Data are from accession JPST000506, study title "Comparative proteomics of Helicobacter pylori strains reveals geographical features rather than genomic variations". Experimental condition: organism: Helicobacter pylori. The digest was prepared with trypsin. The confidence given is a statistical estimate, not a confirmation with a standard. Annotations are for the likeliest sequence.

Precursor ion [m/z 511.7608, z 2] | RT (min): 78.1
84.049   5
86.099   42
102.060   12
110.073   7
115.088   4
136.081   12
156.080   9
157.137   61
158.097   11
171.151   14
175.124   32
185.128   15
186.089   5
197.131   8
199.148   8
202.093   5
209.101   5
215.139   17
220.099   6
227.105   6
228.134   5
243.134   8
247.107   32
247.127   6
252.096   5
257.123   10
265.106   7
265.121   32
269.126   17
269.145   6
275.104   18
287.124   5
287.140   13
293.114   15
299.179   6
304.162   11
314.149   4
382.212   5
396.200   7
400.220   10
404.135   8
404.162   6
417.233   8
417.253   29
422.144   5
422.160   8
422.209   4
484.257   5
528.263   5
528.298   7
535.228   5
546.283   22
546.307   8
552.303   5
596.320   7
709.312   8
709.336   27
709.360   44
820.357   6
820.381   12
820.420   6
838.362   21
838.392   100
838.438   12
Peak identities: 304.162 y2 | 417.253 y3 | 546.283 y4 | 709.360 y5 | 838.392 y6 | 185.128 b2 | 287.140 y2-NH3 | 400.220 y3-NH3 | 820.381 y6-H2O | 157.137 a2 | 215.139 int IE-CO | 243.134 int IE | 275.104 int EY-H2O | 293.114 int EY | 86.099 immonium L/I
Peptide call: AIEYEIER (prob. 99%)
Modifications: none; Chemical formula: C45H71N11O16; Calculated monoisotopic mass: 1021.5080 Da; Precursor mass error: -1.0 ppm; Matched intensity: 48%; Bonds covered: 5 of 7; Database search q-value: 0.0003; Organism: Helicobacter pylori